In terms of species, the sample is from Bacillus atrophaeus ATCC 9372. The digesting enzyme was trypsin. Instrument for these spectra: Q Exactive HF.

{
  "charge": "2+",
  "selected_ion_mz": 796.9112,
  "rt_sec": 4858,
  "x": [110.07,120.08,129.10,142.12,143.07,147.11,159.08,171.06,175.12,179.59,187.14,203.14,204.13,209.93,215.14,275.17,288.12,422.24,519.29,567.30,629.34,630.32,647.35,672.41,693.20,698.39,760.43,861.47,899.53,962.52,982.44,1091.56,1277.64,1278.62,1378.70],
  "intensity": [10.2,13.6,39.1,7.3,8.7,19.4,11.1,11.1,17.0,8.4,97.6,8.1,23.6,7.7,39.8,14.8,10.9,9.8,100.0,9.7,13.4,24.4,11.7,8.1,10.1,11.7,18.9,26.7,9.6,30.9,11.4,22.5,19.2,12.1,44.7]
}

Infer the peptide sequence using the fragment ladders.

Precursor m/z 796.9112, charge 2+, neutral mass 1591.808 Da.

y-ion series, C-terminus onward, starting at 19.018 (water plus a proton):
y1 147.11: +128.09 = K
y2 204.13: +57.02 = G
y3 275.17: +71.04 = A
y4 422.24: +147.07 = F
y5 519.29: +97.05 = P
y6 647.35: +128.06 = Q
y7 760.43: +113.08 = L/I
y8 861.47: +101.04 = T
y9 962.52: +101.05 = T
y10 1091.56: +129.04 = E
y(n) 1277.64: +186.08 = perhaps W, or A + D, or E + G (order unknown)
y(n) 1378.70: +101.06 = T
Spacing between the final y ion and MH+: 214.12 = perhaps D + V, or L/I + T (order unknown)

Putting the steps together: {214.12}T{186.08}ETTLQPFAGK. This is not a full sequence. Leu and Ile weigh the same, so both are written L.

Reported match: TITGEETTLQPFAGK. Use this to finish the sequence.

214.12 = TI (calculated 214.132)
186.08 = GE (calculated 186.064)
Peptide mass: 1591.809 Da (calculated).

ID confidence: very strong, 99%
Fragment assignments:
ion	m/z
imm(F)	120.08
y1-H2O	129.10
y1	147.11
internal-TG	159.08
a2	187.14
y2	204.13
b2	215.14
y3	275.17
internal-TGE	288.12
y4	422.24
y5	519.29
y6-NH3	630.32
y6	647.35
y7	760.43
y8	861.47
y9	962.52
y10	1091.56
y12	1277.64
y13	1378.70